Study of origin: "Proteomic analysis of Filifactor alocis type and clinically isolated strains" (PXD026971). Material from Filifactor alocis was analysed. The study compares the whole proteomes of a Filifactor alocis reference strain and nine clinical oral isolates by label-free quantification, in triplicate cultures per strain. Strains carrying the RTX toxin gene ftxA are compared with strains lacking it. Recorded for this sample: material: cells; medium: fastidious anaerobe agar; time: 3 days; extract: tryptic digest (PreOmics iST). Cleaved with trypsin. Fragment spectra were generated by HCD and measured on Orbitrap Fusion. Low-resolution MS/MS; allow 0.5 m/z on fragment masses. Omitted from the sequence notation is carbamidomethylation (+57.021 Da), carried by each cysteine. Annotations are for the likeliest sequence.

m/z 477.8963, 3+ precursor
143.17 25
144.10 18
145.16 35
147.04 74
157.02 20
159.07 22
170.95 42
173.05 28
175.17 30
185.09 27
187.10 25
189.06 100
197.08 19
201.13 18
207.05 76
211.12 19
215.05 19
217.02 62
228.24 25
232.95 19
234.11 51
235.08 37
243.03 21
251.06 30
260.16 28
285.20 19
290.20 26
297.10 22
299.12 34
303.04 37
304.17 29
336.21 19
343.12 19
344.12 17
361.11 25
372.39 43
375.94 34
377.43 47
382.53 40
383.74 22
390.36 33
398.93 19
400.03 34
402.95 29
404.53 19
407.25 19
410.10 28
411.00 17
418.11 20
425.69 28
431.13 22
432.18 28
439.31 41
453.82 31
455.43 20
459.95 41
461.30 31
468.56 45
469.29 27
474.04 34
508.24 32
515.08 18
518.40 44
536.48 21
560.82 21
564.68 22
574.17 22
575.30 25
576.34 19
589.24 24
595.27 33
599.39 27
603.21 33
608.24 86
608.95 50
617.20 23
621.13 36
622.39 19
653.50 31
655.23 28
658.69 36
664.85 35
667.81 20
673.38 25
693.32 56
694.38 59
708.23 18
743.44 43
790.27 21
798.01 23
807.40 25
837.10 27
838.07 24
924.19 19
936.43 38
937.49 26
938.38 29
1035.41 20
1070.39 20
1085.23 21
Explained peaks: 147.04 y1; 189.06 a2; 217.02 b2; 260.16 y2; 361.11 y3; 508.24 y4; 536.48 b9(2+); 564.68 y9(2+); 575.30 b5; 595.27 y5; 608.24 y10(2+); 924.19 b8
Suggested sequence: SESRDFDSFTLK (prob. 99%)
Modified residues: none
Precursor error: -0.5 ppm
Backbone bonds with an ion: 8 of 11
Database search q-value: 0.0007
Source protein: Uncharacterized protein (HMPREF0389_00893, D6GQB8)
Protein positions: 87-98
Residues whose order the peaks leave open: S1-E2, R4-D5, F6-D7